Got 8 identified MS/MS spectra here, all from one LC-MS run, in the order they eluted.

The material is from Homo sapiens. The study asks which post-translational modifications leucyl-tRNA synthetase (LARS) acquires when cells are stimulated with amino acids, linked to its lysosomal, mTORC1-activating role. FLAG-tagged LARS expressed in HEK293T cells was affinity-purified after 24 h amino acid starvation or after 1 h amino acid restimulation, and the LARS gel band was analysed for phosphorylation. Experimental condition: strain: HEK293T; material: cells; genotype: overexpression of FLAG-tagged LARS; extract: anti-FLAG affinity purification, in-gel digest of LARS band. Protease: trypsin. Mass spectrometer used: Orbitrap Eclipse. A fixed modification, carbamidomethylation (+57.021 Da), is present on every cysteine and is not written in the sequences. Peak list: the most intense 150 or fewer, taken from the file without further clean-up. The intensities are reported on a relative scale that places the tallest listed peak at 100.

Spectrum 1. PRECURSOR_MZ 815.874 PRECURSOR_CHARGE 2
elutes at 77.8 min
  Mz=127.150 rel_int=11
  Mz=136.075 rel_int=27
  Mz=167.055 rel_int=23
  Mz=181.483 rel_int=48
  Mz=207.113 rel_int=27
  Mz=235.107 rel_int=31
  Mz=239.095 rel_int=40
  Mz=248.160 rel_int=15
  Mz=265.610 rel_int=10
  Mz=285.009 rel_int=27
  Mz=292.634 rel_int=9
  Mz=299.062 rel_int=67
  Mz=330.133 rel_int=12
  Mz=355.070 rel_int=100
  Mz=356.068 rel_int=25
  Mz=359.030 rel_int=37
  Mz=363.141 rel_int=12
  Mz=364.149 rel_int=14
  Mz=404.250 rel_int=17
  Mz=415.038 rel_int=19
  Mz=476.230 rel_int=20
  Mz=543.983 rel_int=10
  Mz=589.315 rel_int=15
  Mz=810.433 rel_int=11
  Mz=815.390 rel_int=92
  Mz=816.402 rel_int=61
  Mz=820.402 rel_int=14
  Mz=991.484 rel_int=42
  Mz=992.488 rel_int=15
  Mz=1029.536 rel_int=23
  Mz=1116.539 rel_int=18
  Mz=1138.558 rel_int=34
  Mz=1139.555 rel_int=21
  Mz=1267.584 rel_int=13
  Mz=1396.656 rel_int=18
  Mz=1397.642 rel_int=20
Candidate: YAEEFGNETWGVTK - 90%
Mods: none
Calculated monoisotopic mass: 1629.7311 Da
Neutral mass: 1629.733 Da
Peak annotations: 136.075 is Imm-Y, 207.113 is a2, 235.107 is b2, 248.160 is y2, 364.149 is b3, 404.250 is y4, 991.484 is y9, 992.488 is y9+i, 1138.558 is y10, 1139.555 is y10+i, 1267.584 is y11

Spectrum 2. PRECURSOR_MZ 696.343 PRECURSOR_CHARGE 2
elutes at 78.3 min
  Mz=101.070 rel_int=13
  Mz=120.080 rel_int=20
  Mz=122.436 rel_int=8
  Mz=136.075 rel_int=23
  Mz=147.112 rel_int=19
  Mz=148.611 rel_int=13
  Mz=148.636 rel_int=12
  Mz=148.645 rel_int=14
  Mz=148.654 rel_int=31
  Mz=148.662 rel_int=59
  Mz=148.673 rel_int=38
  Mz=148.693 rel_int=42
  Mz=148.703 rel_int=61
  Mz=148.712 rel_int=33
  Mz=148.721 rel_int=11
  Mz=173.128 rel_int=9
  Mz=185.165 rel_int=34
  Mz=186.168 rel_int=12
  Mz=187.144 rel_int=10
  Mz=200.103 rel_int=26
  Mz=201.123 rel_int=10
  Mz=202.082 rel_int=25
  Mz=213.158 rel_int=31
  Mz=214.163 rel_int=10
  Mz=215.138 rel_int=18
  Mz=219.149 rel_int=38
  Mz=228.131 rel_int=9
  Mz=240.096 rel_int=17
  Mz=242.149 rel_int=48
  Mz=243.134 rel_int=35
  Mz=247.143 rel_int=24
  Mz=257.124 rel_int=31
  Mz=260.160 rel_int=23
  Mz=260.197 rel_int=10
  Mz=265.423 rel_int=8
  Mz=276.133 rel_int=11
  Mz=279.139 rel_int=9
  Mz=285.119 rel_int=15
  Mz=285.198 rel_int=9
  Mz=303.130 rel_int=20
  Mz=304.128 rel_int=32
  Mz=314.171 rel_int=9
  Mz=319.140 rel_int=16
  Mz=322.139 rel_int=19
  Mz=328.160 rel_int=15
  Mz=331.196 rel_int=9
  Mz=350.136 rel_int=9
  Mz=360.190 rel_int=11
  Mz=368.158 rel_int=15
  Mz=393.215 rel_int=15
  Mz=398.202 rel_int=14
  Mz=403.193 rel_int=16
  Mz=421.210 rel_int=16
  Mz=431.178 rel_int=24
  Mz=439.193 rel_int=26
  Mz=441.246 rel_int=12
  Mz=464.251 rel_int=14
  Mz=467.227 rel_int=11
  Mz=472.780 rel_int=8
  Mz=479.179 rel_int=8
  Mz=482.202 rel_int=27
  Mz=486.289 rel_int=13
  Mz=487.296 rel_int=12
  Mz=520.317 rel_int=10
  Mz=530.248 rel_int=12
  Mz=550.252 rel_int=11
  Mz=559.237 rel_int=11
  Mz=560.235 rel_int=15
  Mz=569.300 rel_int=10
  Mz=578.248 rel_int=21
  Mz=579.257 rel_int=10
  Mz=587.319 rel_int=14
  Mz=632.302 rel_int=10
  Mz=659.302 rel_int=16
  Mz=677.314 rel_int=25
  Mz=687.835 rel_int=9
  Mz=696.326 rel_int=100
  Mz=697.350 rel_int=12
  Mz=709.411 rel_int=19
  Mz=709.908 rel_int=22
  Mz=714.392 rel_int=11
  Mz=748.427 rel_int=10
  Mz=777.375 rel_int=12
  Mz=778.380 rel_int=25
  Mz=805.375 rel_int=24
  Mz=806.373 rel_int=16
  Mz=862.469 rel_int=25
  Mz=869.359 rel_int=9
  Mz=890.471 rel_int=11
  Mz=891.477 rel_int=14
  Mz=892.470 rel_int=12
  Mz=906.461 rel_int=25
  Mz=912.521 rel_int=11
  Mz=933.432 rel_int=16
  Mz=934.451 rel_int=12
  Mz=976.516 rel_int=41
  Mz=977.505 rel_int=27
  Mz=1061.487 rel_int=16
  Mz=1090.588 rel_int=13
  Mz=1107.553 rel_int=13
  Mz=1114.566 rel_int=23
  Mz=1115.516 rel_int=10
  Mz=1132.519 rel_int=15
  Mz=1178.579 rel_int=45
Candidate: VFSDEVQQQAQL - 99%
Mods: none
Calculated monoisotopic mass: 1390.6729 Da
Neutral mass: 1390.671 Da
Peak annotations: 101.070 is Imm-Q, 120.080 is Imm-F, 219.149 is a2, 242.149 is y2-18, 243.134 is y2-17, 247.143 is b2, 260.160 is y2, 314.171 is y3-17, 331.196 is y3, 441.246 is y4-18, 550.252 is a5, 560.235 is b5-18, 578.248 is b5, 587.319 is y5, 659.302 is b6-18, 677.314 is b6, 687.835 is prec-17^2, 777.375 is a7, 805.375 is b7, 806.373 is b7+i, 933.432 is b8, 1061.487 is b9, 1132.519 is b10

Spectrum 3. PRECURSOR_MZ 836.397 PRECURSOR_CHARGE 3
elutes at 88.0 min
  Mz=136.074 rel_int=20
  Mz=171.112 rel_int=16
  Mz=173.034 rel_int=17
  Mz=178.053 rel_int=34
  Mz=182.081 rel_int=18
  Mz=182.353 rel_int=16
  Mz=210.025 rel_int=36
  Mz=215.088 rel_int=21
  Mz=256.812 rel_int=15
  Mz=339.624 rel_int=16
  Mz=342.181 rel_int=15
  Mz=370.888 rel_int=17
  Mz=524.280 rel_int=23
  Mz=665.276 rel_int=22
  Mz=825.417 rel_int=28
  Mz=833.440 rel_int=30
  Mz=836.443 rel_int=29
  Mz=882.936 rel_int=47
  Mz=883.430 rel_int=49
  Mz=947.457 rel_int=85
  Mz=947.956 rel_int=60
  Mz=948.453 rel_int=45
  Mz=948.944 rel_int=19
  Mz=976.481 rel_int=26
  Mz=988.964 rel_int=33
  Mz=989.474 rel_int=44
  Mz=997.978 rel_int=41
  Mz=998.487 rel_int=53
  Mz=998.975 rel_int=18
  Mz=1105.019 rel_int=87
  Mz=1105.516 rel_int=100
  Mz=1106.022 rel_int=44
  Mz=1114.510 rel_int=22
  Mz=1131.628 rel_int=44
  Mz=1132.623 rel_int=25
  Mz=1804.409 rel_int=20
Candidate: GIELAVRPHSAPEYEDETMTVY - 90%
Mods: none
Calculated monoisotopic mass: 2506.1686 Da
Neutral mass: 2506.169 Da
Peak annotations: 136.074 is Imm-Y, 171.112 is b2, 182.081 is y1, 825.417 is b15^2, 882.936 is b16^2, 883.430 is b16^2+i, 947.457 is b17^2, 947.956 is b17^2+i, 948.453 is b17^2+2i, 988.964 is b18-18^2, 989.474 is b18-18^2+i, 997.978 is b18^2, 998.487 is b18^2+i, 1105.019 is b20-18^2, 1105.516 is b20-18^2+i, 1106.022 is b20-18^2+2i, 1131.628 is b11, 1132.623 is b11+i

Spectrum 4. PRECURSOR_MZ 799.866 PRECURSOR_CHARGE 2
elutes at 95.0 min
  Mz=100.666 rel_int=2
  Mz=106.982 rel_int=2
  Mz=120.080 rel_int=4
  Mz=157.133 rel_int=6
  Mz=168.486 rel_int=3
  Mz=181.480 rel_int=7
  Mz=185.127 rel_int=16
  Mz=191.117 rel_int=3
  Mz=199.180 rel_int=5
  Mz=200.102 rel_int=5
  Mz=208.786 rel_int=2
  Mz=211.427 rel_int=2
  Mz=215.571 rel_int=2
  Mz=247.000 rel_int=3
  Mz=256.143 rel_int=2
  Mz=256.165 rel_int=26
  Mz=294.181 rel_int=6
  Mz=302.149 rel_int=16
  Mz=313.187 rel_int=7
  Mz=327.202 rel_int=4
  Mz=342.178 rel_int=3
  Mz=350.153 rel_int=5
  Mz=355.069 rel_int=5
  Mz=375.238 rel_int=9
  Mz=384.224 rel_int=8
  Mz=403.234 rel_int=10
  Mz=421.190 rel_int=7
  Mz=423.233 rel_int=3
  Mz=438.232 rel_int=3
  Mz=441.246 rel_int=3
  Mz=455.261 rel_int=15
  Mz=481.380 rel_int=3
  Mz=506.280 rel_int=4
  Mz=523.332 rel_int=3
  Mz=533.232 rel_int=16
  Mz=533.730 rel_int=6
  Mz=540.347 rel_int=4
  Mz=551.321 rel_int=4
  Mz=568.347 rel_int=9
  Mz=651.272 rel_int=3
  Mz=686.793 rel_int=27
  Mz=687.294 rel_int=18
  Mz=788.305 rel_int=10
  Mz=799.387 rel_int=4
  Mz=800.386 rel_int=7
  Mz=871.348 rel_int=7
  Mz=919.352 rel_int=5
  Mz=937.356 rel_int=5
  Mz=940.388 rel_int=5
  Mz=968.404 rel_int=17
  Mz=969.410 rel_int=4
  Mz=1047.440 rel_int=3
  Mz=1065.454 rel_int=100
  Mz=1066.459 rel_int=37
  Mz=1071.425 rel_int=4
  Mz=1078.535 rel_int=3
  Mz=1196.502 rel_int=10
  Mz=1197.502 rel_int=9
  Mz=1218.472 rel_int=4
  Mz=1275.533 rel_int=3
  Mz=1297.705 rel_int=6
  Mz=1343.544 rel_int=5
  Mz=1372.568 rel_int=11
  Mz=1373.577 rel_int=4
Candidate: ALAFMPPGYEEDMK - 99%
Mods: none
Calculated monoisotopic mass: 1597.7157 Da
Neutral mass: 1597.717 Da
Peak annotations: 120.080 is Imm-F, 157.133 is a2, 185.127 is b2, 256.165 is b3, 350.153 is int AFM, 375.238 is a4, 403.234 is b4, 533.232 is y9^2, 533.730 is y9^2+i, 651.272 is y5, 871.348 is y7, 968.404 is y8, 969.410 is y8+i, 1047.440 is y9-18, 1065.454 is y9, 1066.459 is y9+i, 1196.502 is y10, 1197.502 is y10+i

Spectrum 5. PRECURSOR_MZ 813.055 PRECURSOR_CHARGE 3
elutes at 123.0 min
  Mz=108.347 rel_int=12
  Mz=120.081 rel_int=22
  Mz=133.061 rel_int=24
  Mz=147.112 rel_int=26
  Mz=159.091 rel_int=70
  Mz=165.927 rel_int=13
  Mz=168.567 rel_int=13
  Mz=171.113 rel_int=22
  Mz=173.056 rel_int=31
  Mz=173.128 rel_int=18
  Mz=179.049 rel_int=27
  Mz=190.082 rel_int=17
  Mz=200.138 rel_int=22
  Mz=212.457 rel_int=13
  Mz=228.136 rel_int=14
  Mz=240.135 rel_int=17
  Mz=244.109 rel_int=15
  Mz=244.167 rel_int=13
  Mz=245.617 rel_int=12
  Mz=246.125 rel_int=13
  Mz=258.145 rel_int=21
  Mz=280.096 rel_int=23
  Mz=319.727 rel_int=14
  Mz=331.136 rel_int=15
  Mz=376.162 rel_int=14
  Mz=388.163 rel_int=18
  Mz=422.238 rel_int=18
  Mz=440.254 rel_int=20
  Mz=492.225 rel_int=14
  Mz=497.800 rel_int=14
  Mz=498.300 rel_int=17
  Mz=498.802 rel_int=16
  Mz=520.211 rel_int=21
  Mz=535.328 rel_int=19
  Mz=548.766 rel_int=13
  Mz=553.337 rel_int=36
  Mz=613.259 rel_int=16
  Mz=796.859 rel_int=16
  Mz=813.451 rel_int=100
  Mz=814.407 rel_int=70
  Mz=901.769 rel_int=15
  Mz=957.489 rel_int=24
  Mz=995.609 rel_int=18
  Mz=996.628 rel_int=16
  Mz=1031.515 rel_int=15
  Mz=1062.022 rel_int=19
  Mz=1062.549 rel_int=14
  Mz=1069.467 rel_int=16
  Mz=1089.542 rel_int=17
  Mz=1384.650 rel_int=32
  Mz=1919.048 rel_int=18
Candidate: VASISLPTSCASAGTQCLISGWGN - 90%
Mods: only the fixed ones
Calculated monoisotopic mass: 2436.1413 Da
Neutral mass: 2436.143 Da
Peak annotations: 133.061 is y1, 159.091 is Imm-W, 171.113 is b2, 173.056 is y2-17, 190.082 is y2, 240.135 is b3-18, 258.145 is b3, 376.162 is y3, 388.163 is int SGWG, 440.254 is b5-18, 520.211 is y5, 553.337 is b6-18

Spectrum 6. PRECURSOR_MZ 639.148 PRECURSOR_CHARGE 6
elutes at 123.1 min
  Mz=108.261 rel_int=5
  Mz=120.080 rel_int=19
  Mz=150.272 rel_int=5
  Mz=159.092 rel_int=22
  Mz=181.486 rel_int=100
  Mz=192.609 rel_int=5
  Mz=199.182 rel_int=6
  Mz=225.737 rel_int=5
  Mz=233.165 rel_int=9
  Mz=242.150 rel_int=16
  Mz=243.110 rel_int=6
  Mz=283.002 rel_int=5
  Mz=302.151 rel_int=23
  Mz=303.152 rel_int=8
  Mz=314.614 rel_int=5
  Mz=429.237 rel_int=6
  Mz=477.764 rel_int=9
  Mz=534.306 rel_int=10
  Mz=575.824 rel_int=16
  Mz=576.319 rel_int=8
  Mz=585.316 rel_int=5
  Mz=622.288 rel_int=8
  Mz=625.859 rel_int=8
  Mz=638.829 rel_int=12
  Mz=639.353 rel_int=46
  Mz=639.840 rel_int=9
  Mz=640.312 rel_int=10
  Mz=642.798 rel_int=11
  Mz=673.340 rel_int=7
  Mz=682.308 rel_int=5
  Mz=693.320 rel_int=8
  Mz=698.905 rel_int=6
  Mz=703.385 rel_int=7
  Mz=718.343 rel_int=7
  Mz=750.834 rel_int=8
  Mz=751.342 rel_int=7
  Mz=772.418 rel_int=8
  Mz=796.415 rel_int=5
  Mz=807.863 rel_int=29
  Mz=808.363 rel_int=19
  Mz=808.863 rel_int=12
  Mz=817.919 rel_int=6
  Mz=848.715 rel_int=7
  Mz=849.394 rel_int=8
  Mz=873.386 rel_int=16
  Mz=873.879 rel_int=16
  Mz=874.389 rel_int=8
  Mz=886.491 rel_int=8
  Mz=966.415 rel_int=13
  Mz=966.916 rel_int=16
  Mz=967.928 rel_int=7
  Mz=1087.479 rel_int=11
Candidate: IQLPHNPGPITVQFINQWMNDTDCFLGHHDRK with an M+1 precursor - 90%
Mods: only the fixed ones
Calculated monoisotopic mass: 3827.8413 Da
Neutral mass: 3828.844 Da (M+1 peak)
Peak annotations: 120.080 is Imm-F, 159.092 is Imm-W, 242.150 is b2, 243.110 is int NQ, 429.237 is b8^2, 477.764 is b9^2, 534.306 is b10^2, 575.824 is b11-18^2, 625.859 is b12-17^2, 642.798 is y10^2, 693.320 is y11^2, 703.385 is b6, 750.834 is y12^2, 751.342 is y12^2+i, 807.863 is y13^2, 808.363 is y13^2+i, 808.863 is y13^2+2i, 873.386 is y14^2, 966.415 is y15^2, 966.916 is y15^2+i, 1087.479 is y17^2

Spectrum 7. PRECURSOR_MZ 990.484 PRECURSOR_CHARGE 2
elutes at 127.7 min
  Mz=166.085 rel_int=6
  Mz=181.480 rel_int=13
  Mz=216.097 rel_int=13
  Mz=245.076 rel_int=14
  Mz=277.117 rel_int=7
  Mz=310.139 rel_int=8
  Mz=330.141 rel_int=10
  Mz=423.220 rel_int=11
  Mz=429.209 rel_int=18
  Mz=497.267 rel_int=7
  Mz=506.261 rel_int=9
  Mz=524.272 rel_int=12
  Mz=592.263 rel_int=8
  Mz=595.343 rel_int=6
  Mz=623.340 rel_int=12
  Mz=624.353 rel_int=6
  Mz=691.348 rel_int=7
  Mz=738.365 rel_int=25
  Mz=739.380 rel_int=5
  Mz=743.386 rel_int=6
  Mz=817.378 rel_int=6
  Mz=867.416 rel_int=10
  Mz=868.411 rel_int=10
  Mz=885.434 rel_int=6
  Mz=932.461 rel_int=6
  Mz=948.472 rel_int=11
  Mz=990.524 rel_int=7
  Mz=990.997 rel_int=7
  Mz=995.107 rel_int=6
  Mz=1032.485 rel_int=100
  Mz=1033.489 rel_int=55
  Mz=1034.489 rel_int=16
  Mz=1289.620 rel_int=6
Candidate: NTNVYVSGLPPDITVDEF - 90%
Mods: none
Calculated monoisotopic mass: 1978.9524 Da
Neutral mass: 1978.953 Da
Peak annotations: 166.085 is y1, 216.097 is b2, 245.076 is int DE, 277.117 is y2-18, 310.139 is int PPD, 330.141 is b3, 423.220 is int LPPD, 429.209 is b4, 524.272 is int PPDIT, 592.263 is b5, 623.340 is int PPDITV, 691.348 is b6, 817.378 is b8-18, 948.472 is b9, 1032.485 is y9, 1033.489 is y9+i, 1034.489 is y9+2i, 1289.620 is y12

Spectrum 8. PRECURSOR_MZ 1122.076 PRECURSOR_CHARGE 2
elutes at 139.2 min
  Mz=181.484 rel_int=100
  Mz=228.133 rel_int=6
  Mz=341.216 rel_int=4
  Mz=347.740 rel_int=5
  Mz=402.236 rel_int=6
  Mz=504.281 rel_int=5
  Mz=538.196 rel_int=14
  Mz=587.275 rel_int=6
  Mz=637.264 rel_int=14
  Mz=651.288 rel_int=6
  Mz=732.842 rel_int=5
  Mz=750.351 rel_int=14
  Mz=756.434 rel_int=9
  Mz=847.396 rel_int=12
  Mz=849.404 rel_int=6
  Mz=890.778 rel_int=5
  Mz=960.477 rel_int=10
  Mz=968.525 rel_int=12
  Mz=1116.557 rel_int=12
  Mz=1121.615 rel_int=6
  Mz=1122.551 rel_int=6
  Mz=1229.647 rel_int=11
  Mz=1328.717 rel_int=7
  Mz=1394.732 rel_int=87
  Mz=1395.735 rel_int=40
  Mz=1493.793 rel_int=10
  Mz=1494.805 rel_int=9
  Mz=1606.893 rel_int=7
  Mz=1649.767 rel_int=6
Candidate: DMYGAVLVPSELPDAHLGVLF - 90%
Mods: none
Calculated monoisotopic mass: 2242.1344 Da
Neutral mass: 2242.137 Da
Peak annotations: 228.133 is int GAV, 341.216 is int GAVL, 538.196 is b5, 637.264 is b6, 750.351 is b7, 756.434 is y7, 849.404 is b8, 968.525 is y9, 1394.732 is y13, 1395.735 is y13+i, 1493.793 is y14, 1494.805 is y14+i, 1606.893 is y15